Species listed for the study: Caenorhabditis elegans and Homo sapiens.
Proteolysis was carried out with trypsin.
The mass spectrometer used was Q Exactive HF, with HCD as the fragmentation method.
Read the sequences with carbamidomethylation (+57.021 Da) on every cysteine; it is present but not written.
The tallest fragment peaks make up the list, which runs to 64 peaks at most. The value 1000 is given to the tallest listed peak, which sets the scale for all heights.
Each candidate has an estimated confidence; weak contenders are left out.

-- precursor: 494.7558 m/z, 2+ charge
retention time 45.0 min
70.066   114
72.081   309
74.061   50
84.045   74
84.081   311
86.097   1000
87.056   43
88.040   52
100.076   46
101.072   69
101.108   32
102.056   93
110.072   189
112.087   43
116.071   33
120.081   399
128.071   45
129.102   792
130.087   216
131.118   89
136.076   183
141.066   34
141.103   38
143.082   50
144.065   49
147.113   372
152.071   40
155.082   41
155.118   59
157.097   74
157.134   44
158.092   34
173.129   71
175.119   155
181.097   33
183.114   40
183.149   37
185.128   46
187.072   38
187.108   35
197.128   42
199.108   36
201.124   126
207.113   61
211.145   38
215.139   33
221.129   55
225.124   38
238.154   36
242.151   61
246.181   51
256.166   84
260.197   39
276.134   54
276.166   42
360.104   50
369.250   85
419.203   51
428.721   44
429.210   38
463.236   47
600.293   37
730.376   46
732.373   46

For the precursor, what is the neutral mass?
Applying (m/z − 1.00728) × 2 yields 987.497 Da.

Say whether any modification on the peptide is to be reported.
Nope.

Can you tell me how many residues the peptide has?
8 residues.

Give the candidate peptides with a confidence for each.
LQFHMANK [95%]

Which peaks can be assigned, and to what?
84.045 [immonium Q-17], 84.081 [immonium K-17], 86.097 [immonium L/I], 87.056 [immonium N], 101.072 [immonium Q], 101.108 [immonium K], 110.072 [immonium H], 120.081 [immonium F], 129.102 [y1-18], 130.087 [y1-17], 147.113 [y1], 225.124 [b2-17], 242.151 [b2], 463.236 [y4], 600.293 [y5]

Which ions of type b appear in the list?
b2.

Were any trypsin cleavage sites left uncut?
Zero missed sites.